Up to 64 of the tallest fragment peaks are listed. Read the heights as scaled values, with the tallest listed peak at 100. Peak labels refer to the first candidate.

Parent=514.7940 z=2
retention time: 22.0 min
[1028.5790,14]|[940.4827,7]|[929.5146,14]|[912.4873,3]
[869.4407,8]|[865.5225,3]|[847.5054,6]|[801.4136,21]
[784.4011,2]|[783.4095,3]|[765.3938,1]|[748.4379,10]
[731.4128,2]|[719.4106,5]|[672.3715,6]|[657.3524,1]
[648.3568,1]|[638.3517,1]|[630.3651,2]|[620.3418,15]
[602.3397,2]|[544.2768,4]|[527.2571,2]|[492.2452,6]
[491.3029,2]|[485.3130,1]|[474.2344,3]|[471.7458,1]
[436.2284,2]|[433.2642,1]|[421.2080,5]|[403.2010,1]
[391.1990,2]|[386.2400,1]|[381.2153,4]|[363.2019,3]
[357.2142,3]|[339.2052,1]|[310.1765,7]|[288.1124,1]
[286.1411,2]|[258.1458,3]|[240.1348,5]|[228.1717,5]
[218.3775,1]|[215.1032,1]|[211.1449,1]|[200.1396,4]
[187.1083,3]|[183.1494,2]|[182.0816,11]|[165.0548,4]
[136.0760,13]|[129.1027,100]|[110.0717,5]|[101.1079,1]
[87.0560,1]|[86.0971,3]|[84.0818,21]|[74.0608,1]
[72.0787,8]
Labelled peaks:
182.0816  y1 +Y
310.1765  y2 +K
381.2153  y3 +A
544.2768  y4 +Y
672.3715  y5 +K
801.4136  y6 +E
929.5146  y7 +K
228.1717  b2 +VK
357.2142  b3 +E
485.3130  b4 +K
719.4106  b6 +YA
847.5054  b7 +K
363.2019  y3-H2O
527.2571  y4-NH3
783.4095  y6-H2O
784.4011  y6-NH3
912.4873  y7-NH3
211.1449  b2-NH3
339.2052  b3-H2O
630.3651  b5-H2O
1028.5790  prec
386.2400  internal KEK
403.2010  internal EKY-H2O
421.2080  internal EKY
492.2452  internal EKYA
72.0787  immonium V
84.0818  immonium K-NH3
101.1079  immonium K
136.0760  immonium Y
ID: VKEKYAKY (prob. 0.99)
Molecular formula: C49H77N11O13
Bonds covered: 7 of 7
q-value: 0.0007
From protein: Small ribosomal subunit protein uS7 (RPS5, P46782)
Organism: Homo sapiens
Observed mass: 1027.573 Da

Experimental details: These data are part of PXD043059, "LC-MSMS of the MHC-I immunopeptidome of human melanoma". The sample originates from Homo sapiens. Sample details: extract: MHC class I immunoprecipitated peptides. The peptides were not produced by a protease digestion step. The peptides were measured on orbitrap.